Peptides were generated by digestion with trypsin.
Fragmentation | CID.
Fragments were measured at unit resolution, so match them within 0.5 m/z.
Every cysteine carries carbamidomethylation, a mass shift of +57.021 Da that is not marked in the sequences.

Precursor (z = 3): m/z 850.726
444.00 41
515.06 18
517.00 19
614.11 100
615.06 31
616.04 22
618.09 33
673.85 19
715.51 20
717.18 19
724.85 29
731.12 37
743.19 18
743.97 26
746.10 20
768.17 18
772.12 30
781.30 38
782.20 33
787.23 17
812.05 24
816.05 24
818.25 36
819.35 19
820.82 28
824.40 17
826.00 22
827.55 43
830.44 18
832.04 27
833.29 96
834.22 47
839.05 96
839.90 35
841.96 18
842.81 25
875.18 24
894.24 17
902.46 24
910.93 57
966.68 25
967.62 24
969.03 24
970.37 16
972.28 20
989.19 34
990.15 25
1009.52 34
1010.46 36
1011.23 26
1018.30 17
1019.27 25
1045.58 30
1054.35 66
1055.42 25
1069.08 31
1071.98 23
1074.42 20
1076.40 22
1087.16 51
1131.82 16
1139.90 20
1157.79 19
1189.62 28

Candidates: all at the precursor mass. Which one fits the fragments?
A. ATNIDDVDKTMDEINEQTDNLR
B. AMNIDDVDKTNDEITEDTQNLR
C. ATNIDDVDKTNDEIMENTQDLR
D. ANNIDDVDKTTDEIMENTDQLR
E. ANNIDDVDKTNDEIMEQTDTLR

A

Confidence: 0.99
Ions assigned: 515.06 (b5), 618.09 (y5), 673.85 (y11²⁺), 724.85 (b13²⁺), 781.30 (b14²⁺), 1076.40 (y18²⁺), 1189.62 (y20²⁺)